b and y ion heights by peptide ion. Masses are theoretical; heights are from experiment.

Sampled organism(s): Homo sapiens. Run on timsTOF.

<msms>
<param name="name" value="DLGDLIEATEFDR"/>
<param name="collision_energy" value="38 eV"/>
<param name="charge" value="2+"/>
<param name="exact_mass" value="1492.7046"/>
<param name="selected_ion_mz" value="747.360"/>
<mz>229.118 401.167 437.214 514.251 566.257 627.335 667.305 738.342 756.377 827.415 867.384 928.462 980.468 1093.552 1208.579 1265.601</mz>
<relInt>35 63 20 31 42 18 100 53 22 21 33 24 54 9 18 31</relInt>
<annotation>"b2" "b4" "y3" "b5" "y4" "b6" "y5" "y6" "b7" "b8" "y7" "b9" "y8" "y9" "y10" "y11"</annotation>
</msms>

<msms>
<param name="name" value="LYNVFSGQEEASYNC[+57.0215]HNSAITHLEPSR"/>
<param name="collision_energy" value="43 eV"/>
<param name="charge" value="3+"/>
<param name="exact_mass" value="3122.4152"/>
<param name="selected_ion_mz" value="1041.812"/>
<mz>359.204 391.198 488.246 490.266 601.330 637.334 724.366 818.386 909.446 1043.474 1107.995 1110.590 1224.633 1244.051 1317.586 1318.595 1424.141</mz>
<relInt>70 84 53 49 58 42 39 71 21 100 19 40 27 58 77 50 97</relInt>
<annotation>"y3" "b3" "y4" "b4" "y5" "b5" "b6" "y14^2" "b8" "y18^2" "y19^2" "y10" "y11" "y22^2" "y23^2" "b23^2" "y25^2"</annotation>
</msms>

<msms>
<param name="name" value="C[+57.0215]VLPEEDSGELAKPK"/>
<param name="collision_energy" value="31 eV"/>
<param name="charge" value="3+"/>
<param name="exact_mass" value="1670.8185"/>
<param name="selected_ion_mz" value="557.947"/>
<mz>244.166 260.106 371.727 372.261 373.190 415.243 443.298 470.243 537.277 556.382 599.286 601.799 650.325 685.424 706.867 728.328 742.446 829.478 843.355 930.387 944.505 987.409 1073.547 1116.451 1202.590</mz>
<relInt>40 34 26 21 40 41 29 14 43 63 38 12 100 31 36 23 27 48 20 11 23 16 31 7 17</relInt>
<annotation>"y2" "b2" "y7^2" "y3" "b3" "y8^2" "y4" "b4" "y10^2" "y5" "b5" "y11^2" "y12^2" "y6" "y13^2" "b6" "y7" "y8" "b7" "b8" "y9" "b9" "y10" "b10" "y11"</annotation>
</msms>

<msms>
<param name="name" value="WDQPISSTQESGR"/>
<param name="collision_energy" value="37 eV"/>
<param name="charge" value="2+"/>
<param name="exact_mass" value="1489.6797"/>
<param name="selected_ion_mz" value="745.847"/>
<mz>319.172 430.172 576.274 640.309 677.321 764.353 851.385 1061.522 1189.581</mz>
<relInt>71 100 52 38 29 39 43 67 39</relInt>
<annotation>"y3" "b3" "y5" "b5" "y6" "y7" "y8" "y10" "y11"</annotation>
</msms>

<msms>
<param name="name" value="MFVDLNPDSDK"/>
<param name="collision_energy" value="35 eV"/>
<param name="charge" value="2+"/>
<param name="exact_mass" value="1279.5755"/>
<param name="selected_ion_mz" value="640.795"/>
<mz>349.172 378.185 493.212 561.251 675.294 788.378 903.405 1002.474 1149.542</mz>
<relInt>31 60 67 95 32 46 100 60 6</relInt>
<annotation>"y3" "b3" "b4" "y5" "y6" "y7" "y8" "y9" "y10"</annotation>
</msms>